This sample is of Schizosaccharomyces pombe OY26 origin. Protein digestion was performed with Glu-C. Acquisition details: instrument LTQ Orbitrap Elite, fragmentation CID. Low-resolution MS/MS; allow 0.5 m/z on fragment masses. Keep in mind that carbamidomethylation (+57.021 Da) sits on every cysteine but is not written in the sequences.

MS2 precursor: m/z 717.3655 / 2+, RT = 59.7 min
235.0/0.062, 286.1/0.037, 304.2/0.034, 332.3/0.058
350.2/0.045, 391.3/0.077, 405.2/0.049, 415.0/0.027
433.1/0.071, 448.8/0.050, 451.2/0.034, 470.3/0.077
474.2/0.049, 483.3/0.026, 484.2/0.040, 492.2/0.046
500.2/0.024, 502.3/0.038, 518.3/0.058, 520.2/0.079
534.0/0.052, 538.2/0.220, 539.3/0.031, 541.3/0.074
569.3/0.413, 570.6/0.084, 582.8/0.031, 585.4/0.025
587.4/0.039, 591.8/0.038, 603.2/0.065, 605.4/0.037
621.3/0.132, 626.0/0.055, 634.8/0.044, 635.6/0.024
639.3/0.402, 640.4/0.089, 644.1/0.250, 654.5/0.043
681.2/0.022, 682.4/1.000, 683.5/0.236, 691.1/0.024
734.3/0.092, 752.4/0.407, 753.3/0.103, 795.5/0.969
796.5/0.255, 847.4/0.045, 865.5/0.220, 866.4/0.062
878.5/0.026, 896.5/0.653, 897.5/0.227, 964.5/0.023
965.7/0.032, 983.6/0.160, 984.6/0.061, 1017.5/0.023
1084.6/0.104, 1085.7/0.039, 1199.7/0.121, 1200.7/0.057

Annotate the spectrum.
235.0: y2; 350.2: y3; 433.1: y4-H2O; 451.2: y4; 470.3: b4; 520.2: y5-H2O; 538.2: y5; 539.3: y5 isotope; 541.3: a5; 569.3: b5; 621.3: y6-H2O; 639.3: y6; 640.4: y6 isotope; 644.1: b12 2+; 654.5: a6; 682.4: b6; 683.5: b6 isotope; 734.3: y7-H2O; 752.4: y7; 753.3: y7 isotope; 795.5: b7; 796.5: b7 isotope; 847.4: y8-H2O; 865.5: y8; 866.4: y8 isotope; 878.5: b8-H2O; 896.5: b8; 897.5: b8 isotope; 964.5: y9; 965.7: b9-H2O; 983.6: b9; 984.6: b9 isotope; 1084.6: b10; 1085.7: b10 isotope; 1199.7: b11; 1200.7: b11 isotope

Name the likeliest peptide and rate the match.
RNAQVILTSTDSE
Probability correct: 0.99